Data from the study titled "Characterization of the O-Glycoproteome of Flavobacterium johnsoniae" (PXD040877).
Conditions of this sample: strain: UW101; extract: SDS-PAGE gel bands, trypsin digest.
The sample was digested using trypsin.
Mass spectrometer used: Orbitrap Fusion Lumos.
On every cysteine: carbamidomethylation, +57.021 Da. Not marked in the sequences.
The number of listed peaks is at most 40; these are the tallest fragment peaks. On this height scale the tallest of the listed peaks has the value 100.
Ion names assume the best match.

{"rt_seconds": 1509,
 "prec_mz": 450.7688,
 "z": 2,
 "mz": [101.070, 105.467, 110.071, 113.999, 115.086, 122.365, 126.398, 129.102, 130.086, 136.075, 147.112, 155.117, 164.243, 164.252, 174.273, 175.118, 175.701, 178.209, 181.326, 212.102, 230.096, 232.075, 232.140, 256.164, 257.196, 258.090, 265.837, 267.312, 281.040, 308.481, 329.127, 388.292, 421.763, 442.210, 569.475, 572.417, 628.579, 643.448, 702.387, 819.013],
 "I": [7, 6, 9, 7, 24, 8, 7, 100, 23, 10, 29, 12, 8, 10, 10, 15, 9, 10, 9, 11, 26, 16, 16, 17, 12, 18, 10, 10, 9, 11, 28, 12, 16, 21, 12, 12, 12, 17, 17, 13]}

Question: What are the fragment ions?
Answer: 147.112: y1 +K, 388.292: y3 +LK, 572.417: y5 +LA, 643.448: y6 +A, 258.090: b2 +(+26)-AC, 329.127: b3 +A, 442.210: b4 +L, 129.102: y1-18, 130.086: y1-17, 257.196: y2-18, 230.096: a2, 256.164: internal ALA

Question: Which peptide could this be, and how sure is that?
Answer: (+26)-ACALALKK
Estimated probability: 0.90
Other possibilities: none in contention

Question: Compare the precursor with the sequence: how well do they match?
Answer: We calculate m/z 450.7704, so the error is -3.6 ppm.